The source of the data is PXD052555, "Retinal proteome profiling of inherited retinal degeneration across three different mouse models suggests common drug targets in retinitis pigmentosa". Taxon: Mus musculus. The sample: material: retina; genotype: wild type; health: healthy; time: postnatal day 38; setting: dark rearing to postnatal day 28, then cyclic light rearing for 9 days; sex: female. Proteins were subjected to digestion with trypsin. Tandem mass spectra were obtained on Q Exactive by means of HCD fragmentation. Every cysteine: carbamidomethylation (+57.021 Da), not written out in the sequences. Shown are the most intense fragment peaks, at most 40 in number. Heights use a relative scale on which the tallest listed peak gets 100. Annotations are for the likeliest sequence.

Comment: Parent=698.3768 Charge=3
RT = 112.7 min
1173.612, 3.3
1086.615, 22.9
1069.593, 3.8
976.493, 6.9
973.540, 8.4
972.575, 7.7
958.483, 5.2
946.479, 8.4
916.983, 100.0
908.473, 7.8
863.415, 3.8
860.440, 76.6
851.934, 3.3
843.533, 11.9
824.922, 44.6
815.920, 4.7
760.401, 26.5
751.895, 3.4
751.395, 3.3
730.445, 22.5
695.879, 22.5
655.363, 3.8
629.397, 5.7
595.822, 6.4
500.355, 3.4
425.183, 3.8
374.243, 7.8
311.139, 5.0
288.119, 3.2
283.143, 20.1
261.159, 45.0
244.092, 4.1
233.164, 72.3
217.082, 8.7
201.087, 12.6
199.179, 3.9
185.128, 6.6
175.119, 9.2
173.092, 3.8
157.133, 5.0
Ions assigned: {"y1": 175.119, "y9^2+": 595.822, "y11^2+": 695.879, "y12^2+": 760.401, "y13^2+": 824.922, "y14^2+": 860.440, "y15^2+": 916.983, "b2": 261.159, "b3": 374.243, "y5-17": 655.363, "y7-17": 946.479, "y9-17": 1173.612, "y12-18^2+": 751.395, "y12-17^2+": 751.895, "y13-18^2+": 815.920, "y14-17^2+": 851.934, "y15-17^2+": 908.473, "a2": 233.164, "int LA-28": 157.133, "int AE-28": 173.092, "int LA": 185.128, "int AE": 201.087, "int ES": 217.082}
Best match: FLLAEESLNIYQNLNRR (firm)
Modified residues: none
Formula: C93H149N27O28
Monoisotopic mass: 2092.1065 Da
Intensity explained: 77%
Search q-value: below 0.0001
Precursor neutral mass: 2092.109 Da